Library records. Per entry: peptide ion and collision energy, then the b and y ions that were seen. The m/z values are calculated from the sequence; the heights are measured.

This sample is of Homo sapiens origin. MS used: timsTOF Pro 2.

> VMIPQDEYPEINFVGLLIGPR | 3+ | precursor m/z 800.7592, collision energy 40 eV
231.116 249 b2
272.172 155 y2
329.193 405 y3
344.200 242 b3
441.253 188 b4
442.277 48 y4
555.361 244 y5
569.312 140 b5
668.445 167 y6
684.339 148 b6
712.917 249 y13 2+
725.467 999 y7
794.448 185 y14 2+
813.381 135 b7
824.535 692 y8
971.604 532 y9
976.444 241 b8
1029.039 124 y18 2+
1085.647 257 y10
1198.731 156 y11
1202.540 72 b10
1424.826 37 y13
1429.667 126 b12

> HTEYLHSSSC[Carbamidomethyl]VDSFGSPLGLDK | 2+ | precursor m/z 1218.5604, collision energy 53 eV
432.245 990 y4
531.220 473 b4
642.382 999 y6
729.414 740 y7
781.363 401 b6
786.436 606 y8
868.395 544 b7

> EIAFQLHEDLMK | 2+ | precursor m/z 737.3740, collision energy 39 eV
278.153 527 y2
314.171 502 b3
391.237 383 y3
589.298 482 b5
635.307 631 y5
772.366 999 y6
839.441 234 b7
885.450 393 y7
1013.508 597 y8
1083.510 169 b9
1160.577 561 y9
1231.614 338 y10